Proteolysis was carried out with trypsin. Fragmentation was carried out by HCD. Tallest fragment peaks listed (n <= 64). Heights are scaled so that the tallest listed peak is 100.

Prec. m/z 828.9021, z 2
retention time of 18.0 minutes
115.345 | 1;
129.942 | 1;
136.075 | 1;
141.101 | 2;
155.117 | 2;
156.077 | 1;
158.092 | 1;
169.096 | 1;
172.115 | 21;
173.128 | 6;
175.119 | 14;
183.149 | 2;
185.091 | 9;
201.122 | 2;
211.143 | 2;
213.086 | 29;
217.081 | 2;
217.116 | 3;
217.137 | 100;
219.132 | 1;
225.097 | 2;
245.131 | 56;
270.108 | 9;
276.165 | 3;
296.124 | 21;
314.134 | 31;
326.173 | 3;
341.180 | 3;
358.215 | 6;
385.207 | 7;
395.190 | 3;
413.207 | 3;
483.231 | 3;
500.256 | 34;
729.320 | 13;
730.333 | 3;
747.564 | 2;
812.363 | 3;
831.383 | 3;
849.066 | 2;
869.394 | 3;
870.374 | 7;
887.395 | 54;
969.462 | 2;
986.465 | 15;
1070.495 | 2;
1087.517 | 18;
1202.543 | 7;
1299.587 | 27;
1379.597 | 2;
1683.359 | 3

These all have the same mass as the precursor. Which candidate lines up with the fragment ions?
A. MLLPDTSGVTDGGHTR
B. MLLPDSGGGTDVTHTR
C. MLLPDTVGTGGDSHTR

Answer: C
Per candidate, the matched b and y ions number 8 for A, 7 for B and 11 for C.

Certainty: firm, 99%
What each peak is:
158.092: y1-NH3
173.128: int. TV-CO
175.119: y1
183.149: int. LP-CO
185.091: int. PD-CO
201.122: int. TV
211.143: int. LP
213.086: int. PD
217.081: int. DT
217.137: a2
225.097: int. SH
245.131: b2
276.165: y2
296.124: int. PDT-H2O
314.134: int. PDT
326.173: int. LPD
358.215: b3
483.231: y4-NH3
500.256: y4
729.320: y7
812.363: y8-H2O
870.374: y9-NH3
887.395: y9
986.465: y10
1087.517: y11
1202.543: y12
1299.587: y13